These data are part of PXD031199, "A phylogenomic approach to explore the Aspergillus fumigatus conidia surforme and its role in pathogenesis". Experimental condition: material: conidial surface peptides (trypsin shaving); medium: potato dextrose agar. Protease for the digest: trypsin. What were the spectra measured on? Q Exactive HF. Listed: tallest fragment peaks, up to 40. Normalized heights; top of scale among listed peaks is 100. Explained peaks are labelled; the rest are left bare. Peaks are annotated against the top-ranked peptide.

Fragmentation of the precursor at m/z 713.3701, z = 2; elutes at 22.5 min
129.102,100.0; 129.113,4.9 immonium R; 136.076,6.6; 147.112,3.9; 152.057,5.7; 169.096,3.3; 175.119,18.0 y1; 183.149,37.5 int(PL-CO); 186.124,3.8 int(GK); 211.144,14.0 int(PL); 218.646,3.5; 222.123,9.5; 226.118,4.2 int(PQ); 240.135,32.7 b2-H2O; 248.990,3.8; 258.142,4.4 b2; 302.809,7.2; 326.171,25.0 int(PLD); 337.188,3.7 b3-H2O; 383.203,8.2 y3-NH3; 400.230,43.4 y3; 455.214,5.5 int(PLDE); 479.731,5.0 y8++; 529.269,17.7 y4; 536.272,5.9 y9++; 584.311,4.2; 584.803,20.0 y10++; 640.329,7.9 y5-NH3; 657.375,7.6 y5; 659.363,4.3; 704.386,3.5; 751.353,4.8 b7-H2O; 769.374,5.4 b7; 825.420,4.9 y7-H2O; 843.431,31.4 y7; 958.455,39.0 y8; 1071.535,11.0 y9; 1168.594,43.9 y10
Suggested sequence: EKPLDEGKEPQR, probability 99%
Elemental formula: C60H100N18O22
Intensity explained: 73%